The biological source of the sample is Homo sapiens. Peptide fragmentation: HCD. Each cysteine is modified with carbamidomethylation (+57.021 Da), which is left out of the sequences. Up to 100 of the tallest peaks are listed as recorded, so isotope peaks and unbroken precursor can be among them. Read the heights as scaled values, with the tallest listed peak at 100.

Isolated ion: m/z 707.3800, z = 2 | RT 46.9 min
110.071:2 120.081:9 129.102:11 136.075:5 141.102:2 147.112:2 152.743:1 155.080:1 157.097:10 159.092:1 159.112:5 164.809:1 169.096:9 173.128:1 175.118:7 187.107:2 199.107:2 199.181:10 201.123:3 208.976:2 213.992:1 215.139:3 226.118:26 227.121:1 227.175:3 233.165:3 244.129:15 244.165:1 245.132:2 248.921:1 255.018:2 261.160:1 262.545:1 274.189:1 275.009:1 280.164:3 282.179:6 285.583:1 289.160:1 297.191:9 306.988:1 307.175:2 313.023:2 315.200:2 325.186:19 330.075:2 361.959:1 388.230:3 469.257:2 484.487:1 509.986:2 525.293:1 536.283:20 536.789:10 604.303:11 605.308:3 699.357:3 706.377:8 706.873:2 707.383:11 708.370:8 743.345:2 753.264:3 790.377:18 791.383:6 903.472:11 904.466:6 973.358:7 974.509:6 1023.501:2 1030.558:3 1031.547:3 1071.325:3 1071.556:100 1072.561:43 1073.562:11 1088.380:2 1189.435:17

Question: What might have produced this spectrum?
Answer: GVSVPALWSEVNR
Chance of being right: 0.99

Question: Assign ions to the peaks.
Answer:
ion	m/z
a2	129.10
internal PA-CO	141.10
b2	157.10
Imm-W	159.09
internal VS-CO	159.11
internal PA	169.10
y1	175.12
internal VS	187.11
b3-H2O	226.12
b3-H2O M+1	227.12
b3	244.13
b3 M+1	245.13
internal PAL	282.18
y2	289.16
b4-H2O	325.19
y3	388.23
y9++	536.28
y9++ M+1	536.79
y5	604.30
y5 M+1	605.31
y6	790.38
y6 M+1	791.38
y7	903.47
y8	974.51
y9	1071.56
y9 M+1	1072.56
y9 M+2	1073.56

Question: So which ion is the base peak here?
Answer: The peak at m/z 1071.556 is y9: the last 9 residues (PALWSEVNR), charge 1+.

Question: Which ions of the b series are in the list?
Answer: b2 and b3.

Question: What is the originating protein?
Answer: Signal recognition particle subunit SRP72 (SRP72, O76094), residues 8 to 20.